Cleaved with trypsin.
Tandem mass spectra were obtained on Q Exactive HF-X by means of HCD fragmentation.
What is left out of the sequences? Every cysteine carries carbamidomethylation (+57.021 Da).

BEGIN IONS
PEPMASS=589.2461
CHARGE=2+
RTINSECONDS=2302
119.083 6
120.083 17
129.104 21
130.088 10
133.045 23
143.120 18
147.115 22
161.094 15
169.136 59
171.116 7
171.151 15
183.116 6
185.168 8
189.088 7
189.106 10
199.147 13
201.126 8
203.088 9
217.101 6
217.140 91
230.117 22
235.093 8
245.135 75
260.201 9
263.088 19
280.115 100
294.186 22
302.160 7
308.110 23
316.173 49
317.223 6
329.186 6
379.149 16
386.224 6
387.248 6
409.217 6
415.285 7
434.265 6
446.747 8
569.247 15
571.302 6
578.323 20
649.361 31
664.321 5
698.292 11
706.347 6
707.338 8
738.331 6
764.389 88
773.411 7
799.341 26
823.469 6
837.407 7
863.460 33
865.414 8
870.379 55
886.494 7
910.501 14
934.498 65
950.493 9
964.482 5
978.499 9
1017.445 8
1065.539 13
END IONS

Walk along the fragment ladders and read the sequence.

The precursor appears at m/z 589.2461 with charge 2+; its neutral mass is 1176.478 Da.

The y ladder begins at 19.018 (water plus a proton) and is read from the C-terminus:
y1 147.115: +128.097 = K
y2 294.186: +147.071 = F
y3 409.217: +115.031 = D
y4 569.247: +160.030 = C(+57.02)
y5 698.292: +129.045 = E
y6 799.341: +101.049 = T
y7 870.379: +71.038 = A
y8 1017.445: +147.066 = F
Last y ion to whole peptide (MH+): 160.04 = C(+57.02)

b series, reading in from the N-terminus, initial value a proton (1.007):
b2 308.110: +307.103 = a gap consistent with C(+57.02) + F
b3 379.149: +71.039 = A

With a calculated mass of 1176.458 Da, CFATECDFK is the matched peptide.

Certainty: confident, 99%
Assigned peaks: y1+ = 147.12 | y2+ = 294.19 | y3+ = 409.22 | y4+ = 569.25 | y5+ = 698.29 | y6+ = 799.34 | y7+ = 870.38 | y8+ = 1017.45 | b2+ = 308.11 | b3+ = 379.15 | y1-H2O+ = 129.10 | y1-NH3+ = 130.09 | a1+ = 133.05 | a2+ = 280.12 | F immonium = 120.08